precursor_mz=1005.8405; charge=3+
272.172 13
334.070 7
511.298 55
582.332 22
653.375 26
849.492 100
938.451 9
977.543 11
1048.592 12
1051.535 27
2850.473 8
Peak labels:
- 272.172: y2
- 511.298: y5
- 582.332: y6
- 653.375: y7
- 849.492: y9
- 938.451: b11
- 977.543: y10
- 1048.592: y11
- 1051.535: b12
Proposed sequence: GVGAEAGPEVALPSAEGASTTDAQPVAAPAAPR
P(correct): 0.90
Mods: none | Chemical formula: C128H207N37O47 | Share of listed intensity explained: 95% | Cleavages seen: 9 of 32 | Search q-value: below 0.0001 | Precursor neutral mass: 3014.500 Da | Residues whose order the peaks leave open: G1-A11, P13-D22, P25-V26, P29-A31, P32-R33

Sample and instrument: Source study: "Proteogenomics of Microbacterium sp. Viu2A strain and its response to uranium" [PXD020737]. The sample material stems from Microbacterium sp. Recorded for this sample: strain: Viu2A. The protease used was trypsin. Tandem mass spectra were obtained on Q Exactive HF.